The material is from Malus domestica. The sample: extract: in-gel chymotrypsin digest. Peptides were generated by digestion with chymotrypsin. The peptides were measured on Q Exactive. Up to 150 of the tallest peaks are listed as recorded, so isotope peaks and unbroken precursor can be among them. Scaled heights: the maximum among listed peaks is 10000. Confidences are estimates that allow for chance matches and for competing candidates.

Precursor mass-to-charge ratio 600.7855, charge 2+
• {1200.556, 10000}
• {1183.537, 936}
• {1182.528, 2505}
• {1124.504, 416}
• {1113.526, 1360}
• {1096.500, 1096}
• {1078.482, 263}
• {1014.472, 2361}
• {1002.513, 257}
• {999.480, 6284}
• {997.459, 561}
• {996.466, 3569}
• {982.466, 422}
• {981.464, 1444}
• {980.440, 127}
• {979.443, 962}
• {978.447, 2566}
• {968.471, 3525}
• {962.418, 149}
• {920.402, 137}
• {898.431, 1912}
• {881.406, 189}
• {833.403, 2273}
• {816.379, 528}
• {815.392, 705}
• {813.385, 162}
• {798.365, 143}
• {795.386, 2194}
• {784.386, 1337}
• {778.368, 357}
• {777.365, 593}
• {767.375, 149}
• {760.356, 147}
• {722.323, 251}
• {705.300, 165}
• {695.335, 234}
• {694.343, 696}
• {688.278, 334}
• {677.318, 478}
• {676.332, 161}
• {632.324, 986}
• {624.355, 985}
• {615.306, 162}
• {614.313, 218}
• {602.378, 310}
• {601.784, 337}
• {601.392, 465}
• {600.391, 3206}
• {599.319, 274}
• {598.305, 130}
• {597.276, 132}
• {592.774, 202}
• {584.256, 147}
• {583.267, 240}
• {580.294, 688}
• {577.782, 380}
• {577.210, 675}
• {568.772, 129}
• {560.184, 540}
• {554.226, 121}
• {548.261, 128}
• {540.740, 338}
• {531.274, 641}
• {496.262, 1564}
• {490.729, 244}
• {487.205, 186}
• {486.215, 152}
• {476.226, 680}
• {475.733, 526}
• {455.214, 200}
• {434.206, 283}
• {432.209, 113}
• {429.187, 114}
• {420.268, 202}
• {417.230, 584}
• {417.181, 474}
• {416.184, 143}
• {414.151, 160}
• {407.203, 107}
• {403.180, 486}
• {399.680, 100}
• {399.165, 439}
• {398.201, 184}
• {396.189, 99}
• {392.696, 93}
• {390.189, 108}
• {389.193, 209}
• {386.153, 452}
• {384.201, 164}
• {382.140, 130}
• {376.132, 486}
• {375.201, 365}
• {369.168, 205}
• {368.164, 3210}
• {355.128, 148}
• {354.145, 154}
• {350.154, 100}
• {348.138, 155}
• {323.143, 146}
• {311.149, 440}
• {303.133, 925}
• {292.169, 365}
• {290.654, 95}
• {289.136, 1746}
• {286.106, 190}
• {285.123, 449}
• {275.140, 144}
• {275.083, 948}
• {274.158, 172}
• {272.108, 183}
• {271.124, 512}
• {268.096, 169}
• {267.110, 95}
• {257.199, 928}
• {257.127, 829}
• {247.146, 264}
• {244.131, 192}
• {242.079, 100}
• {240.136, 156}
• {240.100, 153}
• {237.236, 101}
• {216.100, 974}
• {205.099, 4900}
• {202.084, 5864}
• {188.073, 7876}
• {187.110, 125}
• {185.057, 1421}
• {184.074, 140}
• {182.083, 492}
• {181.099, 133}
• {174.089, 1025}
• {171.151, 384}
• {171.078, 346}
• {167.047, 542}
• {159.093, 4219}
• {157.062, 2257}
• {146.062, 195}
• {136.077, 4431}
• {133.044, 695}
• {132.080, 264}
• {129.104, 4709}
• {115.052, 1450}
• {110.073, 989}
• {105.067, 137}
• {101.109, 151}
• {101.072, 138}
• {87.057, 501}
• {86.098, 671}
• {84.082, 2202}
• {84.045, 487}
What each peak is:
y1 +W: 205.099
y2 +Y: 368.164
y3 +K: 496.262
y4 +K: 624.355
y5 +C(+57.02): 784.386
y5^2+: 392.696
y6 +N: 898.431
y7 +T: 999.480
y8 +N: 1113.526
b2 +SN: 202.084
b3 +T: 303.133
b4 +N: 417.181
b5 +C(+57.02): 577.210
b6 +K: 705.300
b7 +K: 833.403
b8 +Y: 996.466
y2-H2O: 350.154
y6-NH3: 881.406
y7-H2O: 981.464
y8-NH3: 1096.500
y8-H2O^2+: 548.261
b2-H2O: 184.074
b2-NH3: 185.057
b3-H2O: 285.123
b3-NH3: 286.106
b4-H2O: 399.165
b5-NH3: 560.184
b6-NH3: 688.278
b7-H2O: 815.392
b7-NH3: 816.379
b8-H2O: 978.447
a2: 174.089
a3: 275.140
a8: 968.471
precursor: 1200.556
internal-NT: 216.100
internal-KK: 257.199
internal-NC(+57.02): 275.083
internal-C(+57.02)K: 289.136
internal-KY: 292.169
internal-TNC(+57.02): 376.132
internal-NC(+57.02)K: 403.180
internal-C(+57.02)KK: 417.230
internal-KKY: 420.268
internal-NC(+57.02)KK: 531.274
internal-C(+57.02)KKY: 580.294
Imm-K-NH3: 84.082
Imm-N: 87.057
Imm-K: 101.109
Imm-C(cam): 133.044
Imm-Y: 136.077
Imm-W: 159.093
y2 M+1: 369.168
b8-H2O M+1: 979.443
b8-H2O M+2: 980.440
y7-H2O M+1: 982.466
Match: SNTNC(+57.02)KKYW
P(correct): 99%
Calculated monoisotopic mass: 1199.5393 Da
Mass error: +14.2 ppm
Source protein: Chymotrypsinogen A (P00766)
Position in protein: 164-172
Stretches of unproven order: none